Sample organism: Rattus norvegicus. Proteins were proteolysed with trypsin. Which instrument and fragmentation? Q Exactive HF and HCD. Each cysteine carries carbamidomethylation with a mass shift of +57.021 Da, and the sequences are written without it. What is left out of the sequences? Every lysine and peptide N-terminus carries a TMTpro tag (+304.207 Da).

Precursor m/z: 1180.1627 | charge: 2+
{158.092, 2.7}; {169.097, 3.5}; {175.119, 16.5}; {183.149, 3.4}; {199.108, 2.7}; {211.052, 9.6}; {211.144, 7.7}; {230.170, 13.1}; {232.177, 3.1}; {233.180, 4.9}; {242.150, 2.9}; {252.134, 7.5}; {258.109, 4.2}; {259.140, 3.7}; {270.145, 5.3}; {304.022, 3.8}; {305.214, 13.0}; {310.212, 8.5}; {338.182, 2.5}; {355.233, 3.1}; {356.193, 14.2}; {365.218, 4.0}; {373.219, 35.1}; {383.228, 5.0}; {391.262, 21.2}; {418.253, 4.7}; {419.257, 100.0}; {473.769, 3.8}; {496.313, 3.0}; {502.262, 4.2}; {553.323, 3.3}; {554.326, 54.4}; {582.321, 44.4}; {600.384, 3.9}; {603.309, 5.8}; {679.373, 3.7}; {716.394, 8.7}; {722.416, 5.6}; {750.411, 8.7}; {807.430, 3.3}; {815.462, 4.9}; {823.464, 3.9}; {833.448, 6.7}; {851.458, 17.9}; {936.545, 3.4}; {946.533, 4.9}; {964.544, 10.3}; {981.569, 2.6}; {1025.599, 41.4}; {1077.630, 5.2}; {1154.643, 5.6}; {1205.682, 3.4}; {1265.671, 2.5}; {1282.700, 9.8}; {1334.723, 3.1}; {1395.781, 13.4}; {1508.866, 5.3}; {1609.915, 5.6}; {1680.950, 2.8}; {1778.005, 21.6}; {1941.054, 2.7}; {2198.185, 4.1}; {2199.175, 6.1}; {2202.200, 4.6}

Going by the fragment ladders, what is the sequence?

The uncharged mass of the precursor at m/z 1180.1627 (2+) is 2358.311 Da.

y-ion series, C-terminus onward, starting at 19.018 (water plus a proton):
y1 175.119: +156.101 = R
y3 373.219: +198.100 = a mass that would fit P + T
y4 502.262: +129.043 = E
y5 603.309: +101.047 = T
y6 716.394: +113.085 = L/I
y7 815.462: +99.068 = V
y9 1025.599: +210.137 = a mass that would fit L/I + P
y10 1154.643: +129.044 = E
y11 1282.700: +128.057 = Q
y12 1395.781: +113.081 = L/I
y13 1508.866: +113.085 = L/I
y14 1609.915: +101.049 = T
y15 1680.950: +71.035 = A
y16 1778.005: +97.055 = P
y17 1941.054: +163.049 = Y
Final y -> MH+: 418.26 = N with the terminal +304.21

b series | from N-terminus | start H+ (1.007):
b1 419.257: +418.250 = N with the terminal +304.21
b2 582.321: +163.064 = Y
b3 679.373: +97.052 = P
b4 750.411: +71.038 = A
b5 851.458: +101.047 = T
b6 964.544: +113.086 = L/I
b7 1077.630: +113.086 = L/I
b8 1205.682: +128.052 = Q
b9 1334.723: +129.041 = E

Result: NYPATLLQE[210.137]VLTE[198.100]R, incomplete where a mass is shown. Mass does not tell L from I, so L stands for either.

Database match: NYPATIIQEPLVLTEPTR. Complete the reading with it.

PL weighs 210.137, for the gap of 210.137.
PT weighs 198.100, for the gap of 198.100.
Calculated mass 2358.312 Da; observed 2358.311 Da.

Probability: 99%
Peak labels: {"y1": 175.119, "y3": 373.219, "y4": 502.262, "y5": 603.309, "y6": 716.394, "y7": 815.462, "y9": 1025.599, "y10": 1154.643, "y11": 1282.700, "y12": 1395.781, "y13": 1508.866, "y14": 1609.915, "y15": 1680.950, "y16": 1778.005, "y17": 1941.054, "b1": 419.257, "b2": 582.321, "b3": 679.373, "b4": 750.411, "b5": 851.458, "b6": 964.544, "b7": 1077.630, "b8": 1205.682, "b9": 1334.723, "y1-NH3": 158.092, "y2-NH3": 259.140, "y3-NH3": 356.193, "y11-NH3": 1265.671, "b5-H2O": 833.448, "b6-H2O": 946.533, "a1": 391.262, "a2": 554.326, "a4": 722.416, "a5": 823.464, "a6": 936.545, "internal PA": 169.097, "internal PL-CO": 183.149, "internal PT": 199.108, "internal PL": 211.144, "internal IQ": 242.150, "internal PAT-H2O": 252.134, "internal QE": 258.109, "internal PAT": 270.145, "internal PLV": 310.212, "internal IIQ": 355.233, "internal PATI": 383.228, "internal PATII": 496.313, "cleaved tag": 305.214}